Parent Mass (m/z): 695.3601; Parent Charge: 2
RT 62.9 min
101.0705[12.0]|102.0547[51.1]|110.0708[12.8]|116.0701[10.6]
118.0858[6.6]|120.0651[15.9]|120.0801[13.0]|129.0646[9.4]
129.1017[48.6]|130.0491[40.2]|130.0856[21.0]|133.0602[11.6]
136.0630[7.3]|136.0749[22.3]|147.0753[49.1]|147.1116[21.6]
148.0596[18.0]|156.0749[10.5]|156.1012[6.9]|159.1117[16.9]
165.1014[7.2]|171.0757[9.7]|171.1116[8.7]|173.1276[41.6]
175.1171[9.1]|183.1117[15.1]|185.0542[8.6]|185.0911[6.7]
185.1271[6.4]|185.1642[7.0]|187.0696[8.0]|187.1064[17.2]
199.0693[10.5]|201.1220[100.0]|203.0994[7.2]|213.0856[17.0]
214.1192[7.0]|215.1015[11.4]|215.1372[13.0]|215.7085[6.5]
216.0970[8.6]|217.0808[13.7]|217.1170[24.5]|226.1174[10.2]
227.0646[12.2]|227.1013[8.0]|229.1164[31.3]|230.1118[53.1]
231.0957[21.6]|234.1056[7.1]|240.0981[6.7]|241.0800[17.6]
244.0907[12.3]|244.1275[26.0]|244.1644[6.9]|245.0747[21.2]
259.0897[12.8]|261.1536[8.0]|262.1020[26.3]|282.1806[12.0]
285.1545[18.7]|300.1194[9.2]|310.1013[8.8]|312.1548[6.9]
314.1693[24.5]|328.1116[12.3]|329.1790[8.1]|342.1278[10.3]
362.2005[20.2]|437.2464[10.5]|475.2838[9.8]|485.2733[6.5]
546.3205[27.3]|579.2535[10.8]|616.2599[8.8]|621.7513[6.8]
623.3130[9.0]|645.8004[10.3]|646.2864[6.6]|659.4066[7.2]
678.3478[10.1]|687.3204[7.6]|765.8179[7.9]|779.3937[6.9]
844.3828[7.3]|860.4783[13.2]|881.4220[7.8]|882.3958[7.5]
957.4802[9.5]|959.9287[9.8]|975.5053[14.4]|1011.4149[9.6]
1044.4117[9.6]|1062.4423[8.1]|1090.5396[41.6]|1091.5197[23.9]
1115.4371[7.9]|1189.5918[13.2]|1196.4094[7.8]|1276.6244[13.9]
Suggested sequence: ISVDDSNIALTNK - 0.90
Formula: C58H100N16O23
Precursor error: -6.5 ppm
Intensity explained: 27%
From protein: WxL domain-containing protein (GXM18_15590, A0ABX6JDN2)
Species: Blautia producta
Order not shown by the fragments: V3-D4, S6-N7
Peak labels: 129.1017 y1-H2O, 130.0856 y1-NH3, 147.1116 y1, 173.1276 a2, 183.1117 b2-H2O, 201.1220 b2, 244.1275 y2-NH3, 261.1536 y2, 282.1806 b3-H2O, 329.1790 LTN internal, 362.2005 y3, 475.2838 y4, 546.3205 y5, 659.4066 y6, 860.4783 y8, 975.5053 y9, 1189.5918 y11, 1276.6244 y12

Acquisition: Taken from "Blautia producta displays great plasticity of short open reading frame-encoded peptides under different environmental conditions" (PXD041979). This one is from Blautia producta ATCC 27340 = DSM 2950. The sample: strain: DSM 2950; genome: CP039126; material: cells; time: exponential phase; medium: YCFA; extract: low-molecular-weight fraction, basic depletion (ACN/TEAB). Protease: trypsin. Fragment ions were generated by HCD.